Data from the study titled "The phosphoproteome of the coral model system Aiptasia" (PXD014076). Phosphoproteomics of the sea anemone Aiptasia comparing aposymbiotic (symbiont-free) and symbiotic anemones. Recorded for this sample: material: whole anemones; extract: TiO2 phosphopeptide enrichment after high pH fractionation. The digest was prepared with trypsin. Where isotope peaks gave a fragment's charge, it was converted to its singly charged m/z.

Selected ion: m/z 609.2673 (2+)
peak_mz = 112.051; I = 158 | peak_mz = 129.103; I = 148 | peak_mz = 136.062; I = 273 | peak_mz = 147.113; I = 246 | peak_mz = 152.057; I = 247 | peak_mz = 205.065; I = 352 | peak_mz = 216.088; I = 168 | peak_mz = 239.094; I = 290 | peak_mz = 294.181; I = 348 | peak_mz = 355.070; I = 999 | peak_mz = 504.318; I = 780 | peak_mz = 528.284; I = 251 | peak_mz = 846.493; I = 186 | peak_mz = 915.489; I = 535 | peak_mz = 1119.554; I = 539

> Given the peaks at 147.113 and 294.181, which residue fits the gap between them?
Gap 147.068: phenylalanine (F), residue mass 147.068.

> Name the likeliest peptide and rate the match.
M(+15.99)GS(+79.97)DNLPLFK
How sure: 99%

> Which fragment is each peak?
  129.103 y1-H2O
  147.113 y1
  205.065 b2
  294.181 y2
  504.318 y4
  846.493 y7
  915.489 y8-H3PO4

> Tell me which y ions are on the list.
y1, y2, y4 and y7.

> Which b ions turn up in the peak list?
b2.

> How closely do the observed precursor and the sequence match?
The error is +0.1 ppm relative to the theoretical m/z of 609.2672.

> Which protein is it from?
PX domain-containing protein (A0A913YIY4), residues 973 to 982.